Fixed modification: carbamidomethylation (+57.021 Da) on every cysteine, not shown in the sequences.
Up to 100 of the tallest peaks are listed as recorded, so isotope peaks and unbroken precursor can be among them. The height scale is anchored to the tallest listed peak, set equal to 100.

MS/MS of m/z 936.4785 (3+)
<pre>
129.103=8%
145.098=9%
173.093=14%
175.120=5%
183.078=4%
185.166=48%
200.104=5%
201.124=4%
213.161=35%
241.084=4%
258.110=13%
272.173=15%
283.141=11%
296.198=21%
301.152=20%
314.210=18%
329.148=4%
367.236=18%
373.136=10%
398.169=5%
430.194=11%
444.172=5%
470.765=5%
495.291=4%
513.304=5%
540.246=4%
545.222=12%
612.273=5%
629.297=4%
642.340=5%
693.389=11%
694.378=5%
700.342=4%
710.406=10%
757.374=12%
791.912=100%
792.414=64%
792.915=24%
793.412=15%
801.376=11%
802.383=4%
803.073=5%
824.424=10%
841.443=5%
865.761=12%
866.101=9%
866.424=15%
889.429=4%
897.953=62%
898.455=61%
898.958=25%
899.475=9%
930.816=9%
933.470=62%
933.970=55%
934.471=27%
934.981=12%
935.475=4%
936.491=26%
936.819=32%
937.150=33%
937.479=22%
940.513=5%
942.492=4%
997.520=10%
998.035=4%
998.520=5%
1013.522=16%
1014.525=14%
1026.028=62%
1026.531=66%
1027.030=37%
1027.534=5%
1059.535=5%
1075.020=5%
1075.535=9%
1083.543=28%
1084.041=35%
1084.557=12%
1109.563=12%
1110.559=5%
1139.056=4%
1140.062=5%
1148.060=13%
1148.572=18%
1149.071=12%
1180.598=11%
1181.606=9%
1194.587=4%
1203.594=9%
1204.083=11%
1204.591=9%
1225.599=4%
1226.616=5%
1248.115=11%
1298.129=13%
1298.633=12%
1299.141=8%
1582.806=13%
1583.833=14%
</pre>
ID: IVTAQEN(+0.98)GKAPDGQTVAGEVMGPQRPR [0.99]
Modified residues: deamidation on N7; Elemental formula: C117H195N37O41S; Calculated mass: 2806.4032 Da; Explained intensity: 79%; Cleavages seen: 14 of 26; Protein: WD repeat-containing protein 44 (WDR44, Q5JSH3); Location: 315-341; Species: Homo sapiens
Fragment annotation: 145.098 is TA-CO internal | 173.093 is TA internal | 175.120 is y1 | 185.166 is a2 | 200.104 is AQ internal | 201.124 is VT internal | 213.161 is b2 | 258.110 is QE internal | 272.173 is y2 | 283.141 is GPQ internal | 296.198 is b3-H2O | 301.152 is TAQ internal | 314.210 is b3 | 329.148 is AQE internal | 367.236 is b4-H2O | 373.136 is QEN(+0.98) internal | 398.169 is PDGQ internal | 430.194 is TAQE internal | 444.172 is AQEN(+0.98) internal | 470.765 is y8++ | 495.291 is b5-H2O | 513.304 is b5 | 642.340 is b6 | 693.389 is y6-NH3 | 710.406 is y6 | 757.374 is b7 | 791.912 is y15++ | 792.414 is y15++ iso1 | 792.915 is y15++ iso2 | 793.412 is y15++ iso3 | 824.424 is y7-NH3 | 841.443 is y7 | 865.761 is y25+++ | 866.101 is y25+++ iso1 | 889.429 is y17-NH3++ | 897.953 is y17++ | 898.455 is y17++ iso1 | 898.958 is y17++ iso2 | 930.816 is precursor-NH3+++ | 933.470 is y18++ | 933.970 is y18++ iso1 | 934.471 is y18++ iso2 | 934.981 is y18++ iso3 | 940.513 is y8 | 942.492 is b9 | 997.520 is y19++ | 1013.522 is b10 | 1014.525 is b10 iso1 | 1026.028 is y20++ | 1026.531 is y20++ iso1 | 1027.030 is y20++ iso2 | 1027.534 is y20++ iso3 | 1075.020 is y21-NH3++ | 1083.543 is y21++ | 1084.041 is y21++ iso1 | 1109.563 is y10-NH3 | 1110.559 is y10-NH3 iso1 | 1139.056 is y22-H2O++ | 1148.060 is y22++ | 1180.598 is y11-NH3 | 1181.606 is y11-NH3 iso1 | 1203.594 is y23-NH3++ | 1225.599 is b12 | 1298.129 is y25++ | 1298.633 is y25++ iso1 | 1299.141 is y25++ iso2 | 1582.806 is y15

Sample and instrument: The sample originates from Homo sapiens. Digest: trypsin. The fragmentation method was HCD.